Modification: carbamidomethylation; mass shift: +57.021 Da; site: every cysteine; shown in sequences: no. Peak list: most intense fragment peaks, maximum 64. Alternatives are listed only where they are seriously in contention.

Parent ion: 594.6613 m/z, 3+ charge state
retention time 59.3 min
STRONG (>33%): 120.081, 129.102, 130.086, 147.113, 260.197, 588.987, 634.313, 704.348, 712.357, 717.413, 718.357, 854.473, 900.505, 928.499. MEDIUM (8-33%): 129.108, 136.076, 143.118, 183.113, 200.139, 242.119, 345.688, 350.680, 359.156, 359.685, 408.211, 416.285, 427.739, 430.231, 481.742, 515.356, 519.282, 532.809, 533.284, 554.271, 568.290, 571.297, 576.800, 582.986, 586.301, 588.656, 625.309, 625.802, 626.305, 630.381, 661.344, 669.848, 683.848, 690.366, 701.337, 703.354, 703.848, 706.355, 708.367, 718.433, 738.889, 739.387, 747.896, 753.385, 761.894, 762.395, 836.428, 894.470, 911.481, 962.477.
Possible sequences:
* QSQRAFPLHSDVGVLK (0.99)
Mods: none
Chemical formula: C79H128N24O23
Explained intensity: 84%
Species: Trichoplusia ni
Precursor neutral mass: 1780.962 Da
Residues the ladder does not order: Q1-A5
Peak assignments: 147.113 y1; 260.197 y2; 416.285 y4; 515.356 y5; 630.381 y6; 717.413 y7; 854.473 y8; 427.739 y8(2+); 532.809 y10(2+); 571.297 b5; 718.357 b6; 359.685 b6(2+); 408.211 b7(2+); 928.499 b8; 533.284 b9(2+); 576.800 b10(2+); 634.313 b11(2+); 683.848 b12(2+); 712.357 b13(2+); 761.894 b14(2+); 129.102 y1-H2O; 130.086 y1-NH3; 242.119 b4-NH3(2+); 554.271 b5-NH3; 701.337 b6-NH3; 350.680 b6-H2O(2+); 911.481 b8-NH3; 568.290 b10-NH3(2+); 625.309 b11-H2O(2+); 625.802 b11-NH3(2+); 703.354 b13-H2O(2+); 703.848 b13-NH3(2+); 753.385 b14-NH3(2+); 690.366 a6; 900.505 a8; 588.656 p-H2O(3+); 588.987 p-NH3(3+); 359.156 int. SDVG; 120.081 F immonium; 626.305 b11-NH3(2+) isotope; 704.348 b13-NH3(2+) isotope; 762.395 b14(2+) isotope

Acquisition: Origin (species): Trichoplusia ni. The proteins underwent trypsin digestion. Instrument: Orbitrap Exploris 480 (fragmentation by HCD).